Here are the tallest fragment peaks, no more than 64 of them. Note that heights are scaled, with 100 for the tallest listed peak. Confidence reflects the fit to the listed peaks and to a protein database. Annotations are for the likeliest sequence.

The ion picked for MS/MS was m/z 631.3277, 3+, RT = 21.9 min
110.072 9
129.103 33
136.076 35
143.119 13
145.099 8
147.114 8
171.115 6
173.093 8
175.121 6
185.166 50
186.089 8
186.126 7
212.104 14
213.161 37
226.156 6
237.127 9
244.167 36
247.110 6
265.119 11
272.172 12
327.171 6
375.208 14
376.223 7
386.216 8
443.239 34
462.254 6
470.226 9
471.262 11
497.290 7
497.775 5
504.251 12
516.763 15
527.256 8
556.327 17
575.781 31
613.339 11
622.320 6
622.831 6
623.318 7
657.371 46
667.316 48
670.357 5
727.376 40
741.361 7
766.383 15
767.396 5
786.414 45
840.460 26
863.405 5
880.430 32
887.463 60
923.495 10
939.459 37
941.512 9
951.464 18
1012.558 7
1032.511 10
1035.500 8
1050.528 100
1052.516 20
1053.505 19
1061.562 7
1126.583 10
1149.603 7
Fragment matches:
- y1 +K, 147.114
- y2 +P, 244.167
- y3 +M, 375.208
- y4 +E, 504.251
- y5 +Y, 667.316
- y6 +V, 766.383
- y7 +N, 880.430
- y8 +A, 951.464
- y9 +T, 1052.516
- b7, 670.357
- b8 +G, 727.376
- b9 +I, 840.460
- b10 +T, 941.512
- b10^2, 471.262
- b11 +A, 1012.558
- b12 +N, 1126.583
- b13^2 +V, 613.339
- y1-H2O, 129.103
- y2-H2O, 226.156
- y7-NH3, 863.405
- y9-NH3, 1035.500
- b7-NH3^2, 327.171
- b10-H2O, 923.495
- b10-H2O^2, 462.254
- b11-H2O^2, 497.775
- imm Y, 136.076
Suggested sequence: KAPTQGSGITANVYEMPK - almost certain
PTMs: none
Monoisotopic mass: 1890.9509 Da
Explained intensity: 39%
Bonds covered: 11 of 17
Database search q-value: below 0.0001
Precursor neutral mass: 1890.961 Da

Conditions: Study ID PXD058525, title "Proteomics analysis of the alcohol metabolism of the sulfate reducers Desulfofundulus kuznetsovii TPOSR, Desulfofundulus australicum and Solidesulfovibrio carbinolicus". Conditions of this sample: material: cells; genotype: wild type; treatment: electron donor: methanol; dose: 20 mM; medium: sulfate basal medium with cobalt and vitamin B12; time: mid-exponential phase. The digest was prepared with trypsin. Instrument used: Orbitrap Exploris 480. Fragmentation used: HCD.